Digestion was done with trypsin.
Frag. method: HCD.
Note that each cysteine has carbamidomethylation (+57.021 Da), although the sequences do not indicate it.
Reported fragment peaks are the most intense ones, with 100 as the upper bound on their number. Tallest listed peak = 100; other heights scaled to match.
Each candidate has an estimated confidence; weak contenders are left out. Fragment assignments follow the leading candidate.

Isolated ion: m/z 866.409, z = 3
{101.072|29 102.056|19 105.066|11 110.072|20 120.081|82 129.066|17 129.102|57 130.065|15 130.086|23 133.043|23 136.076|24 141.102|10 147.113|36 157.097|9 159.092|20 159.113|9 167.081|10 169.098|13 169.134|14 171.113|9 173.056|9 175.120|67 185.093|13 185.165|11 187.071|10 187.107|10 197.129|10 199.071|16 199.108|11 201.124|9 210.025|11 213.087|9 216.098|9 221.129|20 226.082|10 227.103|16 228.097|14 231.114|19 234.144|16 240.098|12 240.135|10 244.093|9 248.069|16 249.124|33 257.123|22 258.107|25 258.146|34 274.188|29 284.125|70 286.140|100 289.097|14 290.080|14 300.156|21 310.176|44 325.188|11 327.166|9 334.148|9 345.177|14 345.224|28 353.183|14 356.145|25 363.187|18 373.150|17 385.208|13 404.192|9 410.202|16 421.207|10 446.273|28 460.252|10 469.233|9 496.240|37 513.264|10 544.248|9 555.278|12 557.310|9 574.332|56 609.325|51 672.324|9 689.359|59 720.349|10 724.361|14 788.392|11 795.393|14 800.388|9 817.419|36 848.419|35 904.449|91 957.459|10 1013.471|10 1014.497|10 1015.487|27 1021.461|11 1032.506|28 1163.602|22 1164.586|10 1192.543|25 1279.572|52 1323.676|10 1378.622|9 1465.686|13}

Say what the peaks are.
Imm-Q (101.07), Imm-F (120.08), GA internal (129.07), VG-CO internal (129.10), Imm-C(cam) (133.04), VG internal (157.10), Imm-W (159.09), SV-CO internal (159.11), SV-H2O internal (169.10), GL internal (171.11), b2 (173.06), y1 (175.12), SV internal (187.11), QS internal (216.10), QD internal (244.09), SC internal (248.07), GAQ internal (257.12), a3 (258.15), y2 (274.19), b3 (286.14), CQ internal (289.10), SASV internal (345.18), y3 (345.22), b4 (385.21), GAQF internal (404.19), y4 (446.27), b6 (513.26), y5-NH3 (557.31), y5 (574.33), y6-NH3 (672.32), y6 (689.36), b8 (788.39), y7-NH3 (800.39), y7 (817.42), y8 (904.45), b9-NH3 (957.46), y9-H2O (1014.50), y9-NH3 (1015.49), y9 (1032.51), y10 (1192.54), y11 (1279.57), y13 (1465.69)

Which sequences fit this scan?
DGLVGAQFWSASVSCQSQDQTAVR (confidence 99%)

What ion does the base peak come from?
mz=286.140; ion=b3; description=the first 3 residues (DGL), charge 1+

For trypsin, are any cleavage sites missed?
Count: 0.

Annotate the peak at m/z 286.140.
m/z 286.140 is b3: the first 3 residues (DGL), charge 1+.

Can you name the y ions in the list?
y1, y2, y3, y4, y5, y6, y7, y8, y9, y10, y11 and y13.